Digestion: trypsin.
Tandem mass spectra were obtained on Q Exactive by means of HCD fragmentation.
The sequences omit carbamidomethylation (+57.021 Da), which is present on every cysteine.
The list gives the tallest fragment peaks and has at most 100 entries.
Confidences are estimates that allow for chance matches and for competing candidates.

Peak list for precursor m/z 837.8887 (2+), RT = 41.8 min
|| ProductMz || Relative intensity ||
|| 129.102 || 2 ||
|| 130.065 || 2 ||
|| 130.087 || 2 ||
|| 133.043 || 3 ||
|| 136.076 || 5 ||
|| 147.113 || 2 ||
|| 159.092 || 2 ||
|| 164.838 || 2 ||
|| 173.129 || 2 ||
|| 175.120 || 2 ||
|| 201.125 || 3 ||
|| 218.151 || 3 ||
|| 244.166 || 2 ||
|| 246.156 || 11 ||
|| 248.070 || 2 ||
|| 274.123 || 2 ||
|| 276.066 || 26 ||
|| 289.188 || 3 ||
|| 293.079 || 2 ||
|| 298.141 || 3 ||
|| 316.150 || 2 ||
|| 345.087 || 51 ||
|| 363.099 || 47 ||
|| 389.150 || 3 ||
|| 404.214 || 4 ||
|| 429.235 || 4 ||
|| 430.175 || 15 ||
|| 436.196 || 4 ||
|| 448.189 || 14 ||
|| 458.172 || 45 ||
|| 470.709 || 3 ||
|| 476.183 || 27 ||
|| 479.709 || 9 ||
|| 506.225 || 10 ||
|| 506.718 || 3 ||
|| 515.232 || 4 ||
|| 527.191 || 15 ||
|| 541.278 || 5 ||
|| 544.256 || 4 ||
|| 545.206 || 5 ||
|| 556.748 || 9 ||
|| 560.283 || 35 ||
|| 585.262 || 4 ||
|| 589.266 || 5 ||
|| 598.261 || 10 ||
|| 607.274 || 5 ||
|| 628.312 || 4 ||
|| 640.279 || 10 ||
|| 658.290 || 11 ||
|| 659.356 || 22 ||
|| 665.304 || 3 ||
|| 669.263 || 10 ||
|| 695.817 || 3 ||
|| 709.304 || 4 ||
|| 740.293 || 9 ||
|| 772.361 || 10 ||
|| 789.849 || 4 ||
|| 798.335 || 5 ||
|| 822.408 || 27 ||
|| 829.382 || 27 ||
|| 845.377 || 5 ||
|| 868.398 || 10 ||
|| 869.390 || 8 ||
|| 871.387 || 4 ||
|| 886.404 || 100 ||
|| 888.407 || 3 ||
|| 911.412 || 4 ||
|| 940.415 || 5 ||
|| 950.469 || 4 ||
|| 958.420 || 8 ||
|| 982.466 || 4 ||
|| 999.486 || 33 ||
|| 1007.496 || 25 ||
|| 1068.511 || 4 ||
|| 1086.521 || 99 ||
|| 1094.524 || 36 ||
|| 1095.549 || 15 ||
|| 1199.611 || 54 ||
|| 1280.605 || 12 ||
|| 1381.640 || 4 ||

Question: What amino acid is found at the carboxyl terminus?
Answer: K = lysine.

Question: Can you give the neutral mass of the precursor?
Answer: The expression (m/z − 1.00728) × 2 evaluates to 1673.763 Da.

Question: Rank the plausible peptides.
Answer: CDSIISIGGGSSHDAAK
Confidence: 99%

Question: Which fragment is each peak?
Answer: y1 147.113, y2 218.151, y3 289.188, y4 404.214, y5 541.278, y6 628.312, y8 772.361, y9 829.382, y10 886.404, y11 999.486, y12 1086.521, y13 1199.611, b2 276.066, b3 363.099, b4 476.183, b5 589.266, y1-H2O 129.102, y1-NH3 130.087, y2-NH3 201.125, y10-H2O 868.398, y11-NH3 982.466, y12-H2O 1068.511, b3-H2O 345.087, b4-H2O 458.172, b6-H2O 658.290, a1 133.043, a2 248.070, a4 448.189, int DSI-H2O 298.141, int DSI 316.150, int DSII 429.235